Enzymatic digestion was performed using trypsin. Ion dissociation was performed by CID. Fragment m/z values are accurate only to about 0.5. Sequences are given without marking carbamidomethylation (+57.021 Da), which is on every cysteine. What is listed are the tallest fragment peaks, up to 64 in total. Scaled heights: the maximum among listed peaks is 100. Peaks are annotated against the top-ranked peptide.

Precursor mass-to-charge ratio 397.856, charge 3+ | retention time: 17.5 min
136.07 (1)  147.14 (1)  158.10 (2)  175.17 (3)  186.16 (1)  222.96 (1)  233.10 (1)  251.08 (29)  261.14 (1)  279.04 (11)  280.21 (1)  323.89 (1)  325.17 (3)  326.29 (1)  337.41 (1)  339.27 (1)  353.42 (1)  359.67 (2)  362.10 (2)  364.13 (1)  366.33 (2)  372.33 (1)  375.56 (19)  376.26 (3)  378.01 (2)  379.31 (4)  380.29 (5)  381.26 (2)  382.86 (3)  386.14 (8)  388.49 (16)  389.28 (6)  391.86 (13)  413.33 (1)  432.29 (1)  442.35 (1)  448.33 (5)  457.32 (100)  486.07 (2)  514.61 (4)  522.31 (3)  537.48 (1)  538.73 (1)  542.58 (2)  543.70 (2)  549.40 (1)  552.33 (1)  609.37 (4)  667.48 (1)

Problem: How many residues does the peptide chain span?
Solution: Length: 9 residues.

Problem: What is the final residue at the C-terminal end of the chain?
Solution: Arginine [R].

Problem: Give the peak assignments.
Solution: y1 = 175.17, a2 or y6³⁺ = 251.08, b2 = 279.04, y5²⁺ = 325.17, y6²⁺ = 375.56, prec-H2O³⁺ = 391.86, y7-H2O²⁺ = 448.33, y7²⁺ = 457.32

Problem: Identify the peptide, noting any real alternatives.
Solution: DYYTHVTHR
Confidence: near certain
Also possible: nothing close

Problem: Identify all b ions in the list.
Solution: b2.